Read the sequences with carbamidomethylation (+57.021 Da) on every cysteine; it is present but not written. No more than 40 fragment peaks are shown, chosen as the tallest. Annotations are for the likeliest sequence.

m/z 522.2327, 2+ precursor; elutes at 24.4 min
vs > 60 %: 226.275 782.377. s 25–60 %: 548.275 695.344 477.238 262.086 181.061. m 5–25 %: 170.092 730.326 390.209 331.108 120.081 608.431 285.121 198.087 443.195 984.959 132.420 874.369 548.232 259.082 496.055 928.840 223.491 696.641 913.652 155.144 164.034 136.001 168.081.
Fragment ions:
  390.209 y3+ +SQR
  477.238 y4+ +S
  548.275 y5+ +A
  695.344 y6+ +F
  782.377 y7+ +S
  262.086 b2+ +NM[+15.9949]
  198.087 b2-CH4SO+
  285.121 b3-CH4SO+
  331.108 b3-H2O+
  120.081 immonium F
Putative peptide: NM[+15.9949]SFASSQR
Probability: 0.99
Monoisotopic mass: 1042.4502 Da
Cleavages seen: 5 of 8
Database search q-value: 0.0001
Protein match: EF-hand domain-containing protein (CHLRE_01g016300v5, A0A2K3E5V6)
Organism: Chlamydomonas reinhardtii
Measured neutral mass: 1042.451 Da
Order not shown by the fragments: N1-M2, S7-R9

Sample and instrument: Organisms in this study: Synechocystis sp. PCC 6803 and Chlamydomonas reinhardtii. Digitonin lysis, anti-VIPP1 (Protein A Dynabeads) or anti-FLAG M2 immunoprecipitation, SDS-PAGE, in-gel reduction, alkylation and trypsin digestion; nano-LC C18 with Orbitrap Exploris 480 FAIMS DDA or Orbitrap Astral DIA. Recorded for this sample: extract: co-immunoprecipitation eluate, in-gel trypsin digest. Digestion protease: trypsin. Fragmentation | HCD.